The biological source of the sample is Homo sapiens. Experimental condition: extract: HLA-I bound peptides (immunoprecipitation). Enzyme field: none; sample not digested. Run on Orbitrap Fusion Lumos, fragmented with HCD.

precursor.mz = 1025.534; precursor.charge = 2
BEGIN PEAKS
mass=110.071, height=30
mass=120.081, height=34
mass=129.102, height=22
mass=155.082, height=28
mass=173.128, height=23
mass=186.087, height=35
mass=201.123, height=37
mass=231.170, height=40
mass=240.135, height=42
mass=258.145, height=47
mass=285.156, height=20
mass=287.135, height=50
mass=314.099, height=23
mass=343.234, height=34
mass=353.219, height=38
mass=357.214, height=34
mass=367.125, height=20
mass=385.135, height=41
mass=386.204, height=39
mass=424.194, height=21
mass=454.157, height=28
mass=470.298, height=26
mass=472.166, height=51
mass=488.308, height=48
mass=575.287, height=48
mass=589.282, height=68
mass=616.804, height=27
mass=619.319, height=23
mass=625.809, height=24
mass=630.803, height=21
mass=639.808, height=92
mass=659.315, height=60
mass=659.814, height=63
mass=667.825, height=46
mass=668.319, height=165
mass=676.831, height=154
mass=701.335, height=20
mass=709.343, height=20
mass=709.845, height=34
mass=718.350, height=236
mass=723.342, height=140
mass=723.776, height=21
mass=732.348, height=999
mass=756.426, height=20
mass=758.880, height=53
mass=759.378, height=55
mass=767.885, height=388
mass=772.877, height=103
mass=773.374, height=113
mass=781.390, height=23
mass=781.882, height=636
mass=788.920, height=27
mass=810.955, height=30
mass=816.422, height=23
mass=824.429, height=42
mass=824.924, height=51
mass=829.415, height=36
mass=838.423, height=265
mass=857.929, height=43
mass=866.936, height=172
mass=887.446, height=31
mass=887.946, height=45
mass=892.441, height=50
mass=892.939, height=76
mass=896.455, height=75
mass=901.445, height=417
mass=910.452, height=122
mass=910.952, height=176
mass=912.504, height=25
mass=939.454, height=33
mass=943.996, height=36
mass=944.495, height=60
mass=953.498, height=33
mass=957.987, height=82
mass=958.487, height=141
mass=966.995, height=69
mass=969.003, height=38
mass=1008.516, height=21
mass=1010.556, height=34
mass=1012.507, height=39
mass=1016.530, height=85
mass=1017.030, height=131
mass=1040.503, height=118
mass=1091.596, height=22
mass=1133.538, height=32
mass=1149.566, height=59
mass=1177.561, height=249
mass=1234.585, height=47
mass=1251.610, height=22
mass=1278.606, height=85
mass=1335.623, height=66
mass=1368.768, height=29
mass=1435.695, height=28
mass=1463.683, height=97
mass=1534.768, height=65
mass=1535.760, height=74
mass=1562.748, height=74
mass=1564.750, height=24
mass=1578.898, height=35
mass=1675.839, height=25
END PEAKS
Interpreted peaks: 231.170 y2 +LV | 488.308 y5 +LGS | 1010.556 y10 | 1368.768 y13 +RTT | 1578.898 y15 +PI | 912.504 y18^2+ +SAS | 314.099 b3 +[-17.0265]-QDS | 385.135 b4 +A | 472.166 b5 +S | 939.454 b9 | 1040.503 b10 +T | 1177.561 b11 +H | 589.282 b11^2+ | 1278.606 b12 +T | 639.808 b12^2+ | 1335.623 b13 +G | 668.319 b13^2+ | 1463.683 b14 +Q | 732.348 b14^2+ | 1562.748 b15 +V | 781.882 b15^2+ | 1675.839 b16 +L | 838.423 b16^2+ | 866.936 b17^2+ +G | 910.452 b18^2+ +S | 966.995 b19^2+ +L | 357.214 y4-H2O | 470.298 y5-H2O | 367.125 b4-H2O | 454.157 b5-H2O | 630.803 b12-H2O^2+ | 659.315 b13-H2O^2+ | 723.342 b14-H2O^2+ | 772.877 b15-H2O^2+ | 773.374 b15-NH3^2+ | 829.415 b16-H2O^2+ | 857.929 b17-H2O^2+ | 901.445 b18-H2O^2+ | 957.987 b19-H2O^2+ | 958.487 b19-NH3^2+ | 1012.507 a10 | 1149.566 a11 | 1435.695 a14 | 1534.768 a15 | 1016.530 parent-H2O^2+ | 173.128 internal-SL-CO | 186.087 internal-GQ | 201.123 internal-SL | 240.135 internal-LGS-H2O | 258.145 internal-LGS | 285.156 internal-GQV | 287.135 internal-TGQ | 386.204 internal-TGQV | 424.194 internal-HTGQ | 110.071 imm. H | 659.814 b13-H2O^2+ iso1 | 910.952 b18^2+ iso1 | 1017.030 parent-H2O^2+ iso1 | 1535.760 a15 iso1
Suggested sequence: [-17.0265]-QDSASPIRTTHTGQVLGSLV
How sure: 0.99
Mods: cyclisation to pyroglutamate on the N-terminus
Intensity explained: 74%
Bond coverage: 16 of 19
Species: Homo sapiens
Neutral mass: 2049.053 Da